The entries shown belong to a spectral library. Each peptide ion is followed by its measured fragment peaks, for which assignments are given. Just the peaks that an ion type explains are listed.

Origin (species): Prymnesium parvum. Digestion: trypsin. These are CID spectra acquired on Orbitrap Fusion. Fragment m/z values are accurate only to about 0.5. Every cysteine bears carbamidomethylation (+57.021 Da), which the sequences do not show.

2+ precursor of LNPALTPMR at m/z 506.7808
211.16(6.1) b2-17
228.21(32.6) b2
379.23(2.3) b4-17
393.31(100.0) y7(2+)
396.24(5.5) b4
397.24(1.3) b4 M+1
403.24(9.3) y3
404.20(2.0) y3 M+1
486.19(2.1) y4-18
492.31(9.2) b5-17
493.33(3.0) b5-17 M+1
497.75(6.2) p-18(2+)
610.44(4.5) b6
611.41(1.4) b6 M+1
617.38(7.7) y5
618.43(2.8) y5 M+1
688.36(2.1) y6
785.49(63.6) y7
786.48(28.7) y7 M+1
Chance of being right: 99%

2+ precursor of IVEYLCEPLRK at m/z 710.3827
213.06(14.0) b2
513.45(61.7) y4
539.71(34.5) y8(2+)
604.31(72.7) y9(2+)
618.28(37.3) b5
642.40(25.3) y5
653.91(38.4) y10(2+)
701.73(100.0) p-18(2+)
802.45(73.4) y6
907.50(16.3) b7
915.52(32.8) y7
1078.54(45.3) y8
1207.73(32.8) y9
Chance of being right: 99%

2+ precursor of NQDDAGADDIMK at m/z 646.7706
215.08(10.9) a2
226.12(17.3) b2-17
243.14(58.3) b2
278.17(10.2) y2
330.16(9.5) a3
358.12(8.7) b3
473.12(23.7) b4
506.36(16.8) y4
526.22(15.8) b5-18
544.25(28.5) b5
590.24(55.6) y11(2+)
601.20(9.5) b6
621.28(16.8) y5
637.82(44.2) p-18(2+)
692.36(14.7) y6
749.35(64.3) y7
750.41(19.1) y7 M+1
820.35(30.0) y8
935.57(11.5) y9
1015.46(11.1) b10
1050.44(100.0) y10
1129.42(9.3) b11-17
1146.43(16.3) b11
1147.44(12.0) b11 M+1
Chance of being right: 99%

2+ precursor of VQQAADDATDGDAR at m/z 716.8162
228.18(51.9) b2
246.19(30.5) y2
356.23(87.8) b3
361.13(13.5) y3
399.21(16.3) a4
418.12(34.6) y4
427.11(43.0) b4
481.44(15.2) b5-17
498.21(85.3) b5
533.25(21.9) y5
603.30(13.3) y12(2+)
613.20(36.4) b6
634.32(23.0) y6
667.28(16.4) y13(2+)
705.25(25.6) y7
707.91(57.2) p-18(2+)
820.38(62.1) y8
935.38(52.5) y9
1006.62(57.4) y10
1015.44(17.9) b10
1077.54(59.3) y11
1205.50(100.0) y12
Chance of being right: 99%

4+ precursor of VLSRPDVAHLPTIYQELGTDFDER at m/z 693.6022
304.15(24.1) y2
544.81(16.8) b10(2+)
566.31(17.9) y4
664.30(15.4) y5-17 or b18(3+)
668.41(14.0) b6
681.27(17.0) y5
700.46(16.3) b13(2+)
782.24(20.7) y6 or b14(2+)
821.41(60.4) b8-17 or y7-18
839.41(59.5) y7
840.33(23.5) y7 M+1
910.53(44.5) b16(2+)
934.49(100.0) y8-18
935.37(58.9) y8-18 M+1
967.07(8.8) b17(2+)
1046.40(14.4) b19(2+)
Chance of being right: 99%